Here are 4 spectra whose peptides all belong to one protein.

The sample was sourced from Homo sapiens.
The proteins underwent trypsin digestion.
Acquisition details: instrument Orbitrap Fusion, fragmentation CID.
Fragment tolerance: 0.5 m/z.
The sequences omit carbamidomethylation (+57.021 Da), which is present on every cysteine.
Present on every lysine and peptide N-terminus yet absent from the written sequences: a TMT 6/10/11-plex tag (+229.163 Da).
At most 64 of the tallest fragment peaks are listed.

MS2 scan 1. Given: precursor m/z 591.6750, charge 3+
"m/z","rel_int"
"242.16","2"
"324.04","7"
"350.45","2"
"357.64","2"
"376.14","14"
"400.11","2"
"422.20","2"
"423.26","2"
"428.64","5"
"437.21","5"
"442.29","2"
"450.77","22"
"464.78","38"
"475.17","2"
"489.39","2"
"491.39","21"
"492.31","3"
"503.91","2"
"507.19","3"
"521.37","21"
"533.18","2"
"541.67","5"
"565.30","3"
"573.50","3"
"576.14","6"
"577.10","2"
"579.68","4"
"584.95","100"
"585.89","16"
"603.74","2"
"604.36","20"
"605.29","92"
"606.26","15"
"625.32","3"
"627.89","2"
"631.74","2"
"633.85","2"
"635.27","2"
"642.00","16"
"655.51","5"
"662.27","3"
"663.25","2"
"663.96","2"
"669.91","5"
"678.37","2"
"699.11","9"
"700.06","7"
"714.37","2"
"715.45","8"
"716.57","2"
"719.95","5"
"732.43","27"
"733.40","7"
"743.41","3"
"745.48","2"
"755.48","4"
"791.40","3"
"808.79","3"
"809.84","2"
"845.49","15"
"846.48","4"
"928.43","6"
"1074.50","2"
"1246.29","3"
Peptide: LFDWHIQLDK (0.99)
Ions assigned:
376.14  y1
464.78  b5++
491.39  y2
492.31  y2 isotope
521.37  b6++
584.95  y7++
604.36  y3
605.29  b3
606.26  b3 isotope
642.00  b8++
699.11  b9++
714.37  y4-H2O
732.43  y4
733.40  y4 isotope
791.40  b4
845.49  y5
846.48  y5 isotope
928.43  b5

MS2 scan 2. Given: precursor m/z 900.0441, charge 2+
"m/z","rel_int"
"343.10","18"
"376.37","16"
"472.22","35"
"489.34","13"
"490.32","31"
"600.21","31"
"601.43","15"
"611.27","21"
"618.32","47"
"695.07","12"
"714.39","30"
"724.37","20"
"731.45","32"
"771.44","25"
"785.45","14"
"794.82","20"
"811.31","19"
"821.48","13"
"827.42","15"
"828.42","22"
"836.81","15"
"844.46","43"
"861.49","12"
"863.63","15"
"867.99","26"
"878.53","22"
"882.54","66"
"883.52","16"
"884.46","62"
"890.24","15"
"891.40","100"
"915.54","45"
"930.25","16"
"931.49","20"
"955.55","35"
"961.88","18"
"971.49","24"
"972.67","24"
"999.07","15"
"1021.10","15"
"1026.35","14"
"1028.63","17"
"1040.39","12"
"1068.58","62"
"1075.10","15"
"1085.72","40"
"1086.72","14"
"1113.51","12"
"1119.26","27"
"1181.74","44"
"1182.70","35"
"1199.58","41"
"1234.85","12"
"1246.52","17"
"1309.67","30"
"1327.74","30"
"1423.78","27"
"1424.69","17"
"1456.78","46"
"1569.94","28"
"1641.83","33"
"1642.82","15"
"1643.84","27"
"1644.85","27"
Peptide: IEQNGLALIQNK (0.99)
Ions assigned:
343.10  b1
376.37  y1
472.22  b2
490.32  y2
600.21  b3 or y9++
618.32  y3
714.39  b4
731.45  y4
771.44  b5
827.42  y5-NH3
844.46  y5
884.46  b6
891.40  p-H2O++
915.54  y6
955.55  b7
1028.63  y7
1068.58  b8
1085.72  y8
1086.72  y8 isotope
1181.74  b9
1182.70  b9 isotope
1199.58  y9
1309.67  b10
1327.74  y10
1423.78  b11
1424.69  b11 isotope
1456.78  y11

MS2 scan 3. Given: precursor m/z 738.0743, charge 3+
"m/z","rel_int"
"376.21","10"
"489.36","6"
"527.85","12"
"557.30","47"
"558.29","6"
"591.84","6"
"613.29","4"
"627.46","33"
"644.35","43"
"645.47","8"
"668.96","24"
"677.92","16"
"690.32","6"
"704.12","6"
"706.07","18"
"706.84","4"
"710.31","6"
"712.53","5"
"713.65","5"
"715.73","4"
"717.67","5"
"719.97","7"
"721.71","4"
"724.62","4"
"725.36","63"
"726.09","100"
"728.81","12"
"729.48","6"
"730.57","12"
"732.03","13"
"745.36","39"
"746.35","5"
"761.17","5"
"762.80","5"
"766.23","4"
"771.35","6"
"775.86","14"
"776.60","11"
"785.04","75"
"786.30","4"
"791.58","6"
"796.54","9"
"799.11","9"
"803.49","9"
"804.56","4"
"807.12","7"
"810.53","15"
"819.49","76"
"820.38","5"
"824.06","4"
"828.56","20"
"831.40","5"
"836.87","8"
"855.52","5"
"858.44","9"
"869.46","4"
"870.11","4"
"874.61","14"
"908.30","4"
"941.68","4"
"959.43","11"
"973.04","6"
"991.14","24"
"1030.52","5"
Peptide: LQAALEQAQATLTSPEVGR (0.99)
Ions assigned:
527.85  b8++
557.30  y5
558.29  y5 isotope
591.84  b9++
613.29  b4
627.46  b10++
644.35  y6
645.47  y6 isotope
668.96  b11-H2O++
677.92  b11++
725.36  b12-H2O++
732.03  p-H2O+++
745.36  y7
746.35  y7 isotope
775.86  b13-H2O++
785.04  b13++
819.49  b14-H2O++
828.56  b14++
855.52  b6
858.44  y8
959.43  y9
991.14  b17++
1030.52  y10

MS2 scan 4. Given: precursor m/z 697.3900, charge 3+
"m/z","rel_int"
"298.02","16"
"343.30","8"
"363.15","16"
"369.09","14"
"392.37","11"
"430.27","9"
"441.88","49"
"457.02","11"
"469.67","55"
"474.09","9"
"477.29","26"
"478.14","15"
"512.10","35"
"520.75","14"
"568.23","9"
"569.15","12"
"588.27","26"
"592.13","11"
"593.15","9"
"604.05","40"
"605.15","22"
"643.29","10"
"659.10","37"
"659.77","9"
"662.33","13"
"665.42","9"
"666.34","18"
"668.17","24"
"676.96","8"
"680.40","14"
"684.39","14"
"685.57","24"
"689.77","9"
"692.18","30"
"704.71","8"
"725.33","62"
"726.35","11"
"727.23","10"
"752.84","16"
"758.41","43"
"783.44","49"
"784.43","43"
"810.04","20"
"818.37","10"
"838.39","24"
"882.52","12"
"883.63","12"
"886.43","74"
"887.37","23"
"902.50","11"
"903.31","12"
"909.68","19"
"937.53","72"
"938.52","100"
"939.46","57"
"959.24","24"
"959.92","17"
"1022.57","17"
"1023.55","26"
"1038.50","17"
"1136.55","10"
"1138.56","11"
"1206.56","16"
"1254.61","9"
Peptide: IPEDVVASLPLCHAALR (0.99)
Ions assigned:
343.30  b1
430.27  y4
441.88  b6++
469.67  y8++ or y13+++
512.10  b8-H2O++
520.75  b8++
666.34  b4-H2O
684.39  b4
783.44  b5
882.52  b6
937.53  y8

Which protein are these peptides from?
Nesprin-1 (SYNE1, Q8NF91).